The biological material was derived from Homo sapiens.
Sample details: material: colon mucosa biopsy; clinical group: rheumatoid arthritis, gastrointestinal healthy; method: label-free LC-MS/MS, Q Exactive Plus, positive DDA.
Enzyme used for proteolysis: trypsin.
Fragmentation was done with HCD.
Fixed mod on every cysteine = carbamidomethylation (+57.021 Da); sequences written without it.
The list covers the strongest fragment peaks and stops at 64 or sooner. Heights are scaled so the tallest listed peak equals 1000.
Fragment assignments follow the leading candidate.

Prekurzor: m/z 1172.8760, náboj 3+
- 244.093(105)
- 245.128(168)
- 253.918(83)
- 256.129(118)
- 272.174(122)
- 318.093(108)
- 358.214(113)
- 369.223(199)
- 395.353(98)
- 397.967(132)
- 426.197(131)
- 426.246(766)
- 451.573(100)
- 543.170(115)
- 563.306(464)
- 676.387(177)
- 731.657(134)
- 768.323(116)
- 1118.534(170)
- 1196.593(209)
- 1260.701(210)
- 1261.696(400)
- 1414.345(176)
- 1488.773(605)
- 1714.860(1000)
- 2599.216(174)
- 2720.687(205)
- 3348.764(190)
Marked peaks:
272.17: y2
369.22: y3
426.25: y4
563.31: y5
676.39: y6
1260.70: y12
1488.77: y14
1714.86: y16
244.09: internal-DQ
318.09: internal-DSD
358.21: internal-FLP
1261.70: y12 isotope
Rank 1: VDSDDQWGEYSCVFLPEPMGTANIQLHGPPR as its M+1 isotope
Estimated probability: 0.90
Modifications: only the fixed ones | Molecular formula: C154H227N41O50S2 | Monoisotopic mass: 3514.5922 Da | Bonds covered: 8 of 30